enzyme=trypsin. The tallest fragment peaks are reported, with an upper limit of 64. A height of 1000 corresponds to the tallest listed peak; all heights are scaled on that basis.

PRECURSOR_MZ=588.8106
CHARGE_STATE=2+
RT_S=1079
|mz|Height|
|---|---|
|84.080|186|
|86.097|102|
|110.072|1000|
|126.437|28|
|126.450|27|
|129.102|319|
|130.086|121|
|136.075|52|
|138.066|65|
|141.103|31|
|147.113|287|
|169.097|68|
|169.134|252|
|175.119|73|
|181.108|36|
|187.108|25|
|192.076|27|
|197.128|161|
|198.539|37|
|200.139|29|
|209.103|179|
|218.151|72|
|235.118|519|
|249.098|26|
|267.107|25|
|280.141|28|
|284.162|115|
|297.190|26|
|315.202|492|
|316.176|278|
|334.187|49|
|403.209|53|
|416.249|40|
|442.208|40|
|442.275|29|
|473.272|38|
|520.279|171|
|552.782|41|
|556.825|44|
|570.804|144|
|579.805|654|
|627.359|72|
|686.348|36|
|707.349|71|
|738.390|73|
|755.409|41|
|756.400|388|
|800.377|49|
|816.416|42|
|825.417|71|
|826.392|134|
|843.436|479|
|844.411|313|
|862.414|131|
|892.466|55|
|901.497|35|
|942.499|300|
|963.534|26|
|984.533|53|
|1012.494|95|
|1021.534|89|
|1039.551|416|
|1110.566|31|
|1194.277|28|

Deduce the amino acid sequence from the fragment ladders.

In neutral form, the 2+ precursor at m/z 588.8106 has a mass of 1175.607 Da.

y series, read from the C-terminus, beginning at water plus a proton (19.018):
y1 147.113: +128.095 = K
y2 218.151: +71.038 = A
y3 315.202: +97.051 = P
y4 416.249: +101.047 = T
y5 473.272: +57.023 = G
y7 756.400: +283.128 = a gap (could be P + W, in either order)
y8 843.436: +87.036 = S
y9 942.499: +99.063 = V
y10 1039.551: +97.052 = P
What is left from the last y ion to MH+: 137.06 = H

The b series goes from the N-terminus, and its starting value is a proton (1.007):
b2 235.118: +234.111 = a gap (could be A + Y, or F + S, or H + P, in either order)
b3 334.187: +99.069 = V
b ion 862.414: +528.227 = a gap of unknown composition
Step from the final b ion to the whole peptide (MH+ - H2O): 296.19 = a gap of unknown composition

Together the steps give HPVS[283.128 Da]GTPAK, with each open stretch written as its mass.

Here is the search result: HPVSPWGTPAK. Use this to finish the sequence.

PW weighs 283.132, for the gap of 283.128.
The peptide's calculated mass is 1175.609 Da.

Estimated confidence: 99%
Ions assigned:
ion	m/z
y1+	147.11
y2+	218.15
y3+	315.20
y4+	416.25
y5+	473.27
y7+	756.40
y8+	843.44
y9+	942.50
y10+	1039.55
y10++	520.28
b2+	235.12
b3+	334.19
b8+	862.41
y1-H2O+	129.10
y1-NH3+	130.09
y2-H2O+	200.14
y3-H2O+	297.19
y7-H2O+	738.39
y8-H2O+	825.42
y10-H2O+	1021.53
b3-H2O+	316.18
b4-H2O+	403.21
b6-H2O+	686.35
b8-H2O+	844.41
b10-H2O+	1012.49
p-H2O++	579.81
internal PA-CO	141.10
internal PA	169.10
internal PV-CO	169.13
internal VS	187.11
internal PV	197.13
internal PVS	284.16
internal PWGT	442.21
immonium K-NH3	84.08
immonium H	110.07